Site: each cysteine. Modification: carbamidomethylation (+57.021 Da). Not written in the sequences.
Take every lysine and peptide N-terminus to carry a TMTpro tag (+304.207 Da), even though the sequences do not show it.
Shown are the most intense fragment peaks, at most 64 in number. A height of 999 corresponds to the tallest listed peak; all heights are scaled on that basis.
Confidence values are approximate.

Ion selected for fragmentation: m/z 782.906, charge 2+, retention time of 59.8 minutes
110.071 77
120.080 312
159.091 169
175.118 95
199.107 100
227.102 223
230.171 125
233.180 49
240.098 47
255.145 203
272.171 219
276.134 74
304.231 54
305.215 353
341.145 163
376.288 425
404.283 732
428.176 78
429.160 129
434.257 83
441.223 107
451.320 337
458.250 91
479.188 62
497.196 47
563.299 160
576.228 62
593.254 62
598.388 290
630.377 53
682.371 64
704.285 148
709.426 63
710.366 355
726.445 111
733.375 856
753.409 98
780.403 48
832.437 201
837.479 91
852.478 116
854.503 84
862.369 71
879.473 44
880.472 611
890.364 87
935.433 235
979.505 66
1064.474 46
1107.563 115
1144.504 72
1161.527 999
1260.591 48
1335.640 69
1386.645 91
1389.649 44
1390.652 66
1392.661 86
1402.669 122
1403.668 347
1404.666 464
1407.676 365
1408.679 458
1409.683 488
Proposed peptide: VPESDFQWPR
Match confidence: firm
Alternatives: none
Chemical formula: C66[13C]7H106N16[15N]2O20; Calculated mass: 1563.8006 Da; Matched intensity: 50%; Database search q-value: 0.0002; From protein: Phosphorylase b kinase regulatory subunit alpha, liver isoform (PHKA2, P46019)
Matched peaks:
120.080: imm(F)
159.091: imm(W)
175.118: y1+
199.107: internal PE-CO
227.102: internal PE
255.145: y2-NH3+
272.171: y2+
276.134: internal FQ
305.215: intact tag
376.288: a1+
404.283: b1+
429.160: internal PESD
441.223: y3-NH3+
458.250: y3+
576.228: internal PESDF
630.377: b3+
704.285: internal PESDFQ
733.375: y5+
832.437: b5+
935.433: y7+
979.505: b6+
1064.474: y8+
1107.563: b7+
1144.504: y9-NH3+
1161.527: y9+

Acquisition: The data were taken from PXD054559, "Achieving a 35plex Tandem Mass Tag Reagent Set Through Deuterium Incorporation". This sample is of Homo sapiens origin. Conditions of this sample: material: cells. Protease for the digest: trypsin. Fragment ions were generated by HCD.